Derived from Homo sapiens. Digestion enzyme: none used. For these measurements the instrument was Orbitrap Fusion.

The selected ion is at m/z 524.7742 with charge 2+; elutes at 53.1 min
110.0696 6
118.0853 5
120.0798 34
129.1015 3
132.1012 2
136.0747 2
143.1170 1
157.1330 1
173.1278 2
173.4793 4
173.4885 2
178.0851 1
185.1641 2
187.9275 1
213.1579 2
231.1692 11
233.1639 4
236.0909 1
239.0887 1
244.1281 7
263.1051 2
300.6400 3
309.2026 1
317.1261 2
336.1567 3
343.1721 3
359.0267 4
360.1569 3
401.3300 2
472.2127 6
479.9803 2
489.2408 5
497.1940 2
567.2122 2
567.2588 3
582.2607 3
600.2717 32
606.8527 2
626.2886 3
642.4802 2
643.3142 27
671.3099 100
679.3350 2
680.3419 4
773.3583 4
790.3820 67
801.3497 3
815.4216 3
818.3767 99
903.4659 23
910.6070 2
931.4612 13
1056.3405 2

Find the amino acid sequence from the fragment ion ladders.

Since the precursor at m/z 524.7742 has charge 2+, its neutral mass is 1047.534 Da.

Here is the b series, read from the N-terminus and starting from a proton (1.007):
b? 343.1721: +342.1648 = possibly R + W (order not shown)
b? 472.2127: +129.0406 = E
b? 600.2717: +128.0590 = Q
b? 671.3099: +71.0382 = A
b? 818.3767: +147.0668 = F
b? 931.4612: +113.0845 = L/I
From the final b ion to the full peptide (MH+, water subtracted): 99.07 = V

The steps fix <342.1648>EQAFLV, where a mass stands for residues that they leave open. Any L could be I.

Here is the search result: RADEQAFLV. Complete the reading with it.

342.1648 = RAD (calculated 342.165)
Calculated mass 1047.535 Da; observed 1047.534 Da.

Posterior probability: 99%
Interpreted peaks:
118.0853: y1
120.0798: imm(F)
213.1579: y2-H2O
231.1692: y2
300.6400: b5++
336.1567: b6++
343.1721: b3
472.2127: b4
582.2607: b5-H2O
600.2717: b5
643.3142: a6
671.3099: b6
790.3820: a7
801.3497: b7-NH3
818.3767: b7
903.4659: a8
931.4612: b8